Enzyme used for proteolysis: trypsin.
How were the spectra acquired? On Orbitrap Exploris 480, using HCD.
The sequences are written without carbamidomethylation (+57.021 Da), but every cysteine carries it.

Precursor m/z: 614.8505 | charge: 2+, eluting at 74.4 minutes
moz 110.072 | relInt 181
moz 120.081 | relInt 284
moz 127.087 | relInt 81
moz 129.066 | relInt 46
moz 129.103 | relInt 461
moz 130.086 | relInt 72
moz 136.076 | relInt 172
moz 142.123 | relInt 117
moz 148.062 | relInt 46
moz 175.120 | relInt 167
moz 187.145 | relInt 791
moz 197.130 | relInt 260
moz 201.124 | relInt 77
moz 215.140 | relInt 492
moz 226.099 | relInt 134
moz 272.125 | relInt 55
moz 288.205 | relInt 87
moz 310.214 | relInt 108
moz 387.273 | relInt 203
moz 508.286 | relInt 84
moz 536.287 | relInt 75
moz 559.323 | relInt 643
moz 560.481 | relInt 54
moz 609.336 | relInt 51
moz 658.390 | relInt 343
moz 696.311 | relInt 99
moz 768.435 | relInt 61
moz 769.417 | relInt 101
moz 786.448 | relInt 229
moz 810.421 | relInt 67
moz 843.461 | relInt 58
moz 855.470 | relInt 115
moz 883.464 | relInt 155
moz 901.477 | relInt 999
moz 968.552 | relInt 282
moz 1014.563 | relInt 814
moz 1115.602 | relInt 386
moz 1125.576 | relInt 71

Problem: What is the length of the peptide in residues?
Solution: 11 amino acid residues.

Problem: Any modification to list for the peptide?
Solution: Yes, it carries formylation on S4.

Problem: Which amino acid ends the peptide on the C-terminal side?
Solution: The residue is arginine (R).

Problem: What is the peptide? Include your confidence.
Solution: ITLS[+27.9949]QVGDVIR
ID confidence: high

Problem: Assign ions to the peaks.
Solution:
175.120	y1
187.145	a2
197.130	b2-H2O
215.140	b2
272.125	internal VGD
288.205	y2
310.214	b3-H2O
387.273	y3
559.323	y5
658.390	y6
768.435	y7-H2O
769.417	y7-NH3
786.448	y7
883.464	y8-H2O
901.477	y8
1014.563	y9
1115.602	y10